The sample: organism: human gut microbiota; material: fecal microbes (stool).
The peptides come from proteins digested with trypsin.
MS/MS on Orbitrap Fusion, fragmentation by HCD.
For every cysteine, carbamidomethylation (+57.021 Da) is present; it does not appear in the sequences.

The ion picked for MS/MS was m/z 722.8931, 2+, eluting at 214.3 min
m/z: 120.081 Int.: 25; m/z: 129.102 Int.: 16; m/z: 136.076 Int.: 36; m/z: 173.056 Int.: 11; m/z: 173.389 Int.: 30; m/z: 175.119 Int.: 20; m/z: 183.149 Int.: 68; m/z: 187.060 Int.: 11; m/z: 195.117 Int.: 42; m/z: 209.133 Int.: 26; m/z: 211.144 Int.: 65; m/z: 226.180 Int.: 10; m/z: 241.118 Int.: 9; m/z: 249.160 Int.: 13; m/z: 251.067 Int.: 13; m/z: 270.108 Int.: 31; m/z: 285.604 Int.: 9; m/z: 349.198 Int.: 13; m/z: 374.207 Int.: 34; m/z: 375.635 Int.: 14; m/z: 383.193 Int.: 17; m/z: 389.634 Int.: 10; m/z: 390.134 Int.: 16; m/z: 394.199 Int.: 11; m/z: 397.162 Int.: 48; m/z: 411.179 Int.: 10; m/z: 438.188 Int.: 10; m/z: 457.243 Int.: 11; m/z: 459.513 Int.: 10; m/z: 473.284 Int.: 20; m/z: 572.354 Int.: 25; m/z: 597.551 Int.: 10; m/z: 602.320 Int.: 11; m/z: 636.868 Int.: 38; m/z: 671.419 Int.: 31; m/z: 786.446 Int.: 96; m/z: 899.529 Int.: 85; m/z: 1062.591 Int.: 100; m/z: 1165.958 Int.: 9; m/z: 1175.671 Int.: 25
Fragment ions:
- y1 +R, 175.12
- y4 +NAL, 473.28
- y5 +V, 572.35
- y6 +V, 671.42
- y7 +D, 786.45
- y8 +L, 899.53
- y9 +Y, 1062.59
- y10 +L, 1175.67
- y11^2 +P, 636.87
- b1 +(carb)-E, 173.06
- b2 +P, 270.11
- b3 +L, 383.19
- internal-PL-28, 183.15
- internal-PL, 211.14
- internal-PLY, 374.21
- internal-PLYLD, 602.32
- Y immonium, 136.08
Interpretation: (carb)-EPLYLDVVNALR
Certainty: 90%
Modifications: carbamylation on the N-terminus; Elemental formula: C65H105N17O20; Theoretical neutral mass: 1443.7722 Da; Precursor error: -0.4 ppm; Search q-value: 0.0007; Neutral mass: 1443.772 Da; Residues whose order the peaks leave open: N9-L11